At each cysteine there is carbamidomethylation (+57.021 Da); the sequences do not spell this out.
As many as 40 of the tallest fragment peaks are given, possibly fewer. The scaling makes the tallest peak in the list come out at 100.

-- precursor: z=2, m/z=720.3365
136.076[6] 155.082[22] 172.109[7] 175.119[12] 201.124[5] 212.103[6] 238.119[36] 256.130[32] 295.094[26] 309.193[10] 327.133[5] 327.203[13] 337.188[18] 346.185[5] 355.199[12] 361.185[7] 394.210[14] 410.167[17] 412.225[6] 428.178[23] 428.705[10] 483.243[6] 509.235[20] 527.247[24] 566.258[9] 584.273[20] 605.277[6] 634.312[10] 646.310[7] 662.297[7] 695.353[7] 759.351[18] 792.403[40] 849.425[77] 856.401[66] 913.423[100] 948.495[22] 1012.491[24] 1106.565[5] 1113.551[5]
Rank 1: GDPGTVGPPGPM(ox)GER
Confidence: firm
Modifications: oxidation on M12 | Precursor mass error: +5.1 ppm | Share of listed intensity explained: 84% | Cleavages seen: 10 of 14 | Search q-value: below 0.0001 | Protein match: Collagen alpha-2(V) chain (Col5a2, Q3U962) | Protein positions: 505-519 | Observed mass: 1438.658 Da | Residues the ladder does not order: G1-D2, P3-G4, P11-M12, G13-E14
Labelled peaks: 175.119 [y1], 361.185 [y3], 605.277 [y5], 662.297 [y6], 759.351 [y7], 856.401 [y8], 428.705 [y8 2+], 913.423 [y9], 1012.491 [y10], 1113.551 [y11], 634.312 [y13 2+], 327.133 [b4], 428.178 [b5], 527.247 [b6], 584.273 [b7], 695.353 [y7-CH4SO], 792.403 [y8-CH4SO], 849.425 [y9-CH4SO], 948.495 [y10-CH4SO], 1106.565 [y12-CH4SO], 410.167 [b5-H2O], 509.235 [b6-H2O], 566.258 [b7-H2O], 155.082 [PG internal], 201.124 [TV internal], 238.119 [PGT-H2O internal], 256.130 [PGT internal], 355.199 [PGTV internal]

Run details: Origin (species): Mus musculus. Protease for the digest: trypsin. The mass spectrometer used was Q Exactive, with HCD as the fragmentation method.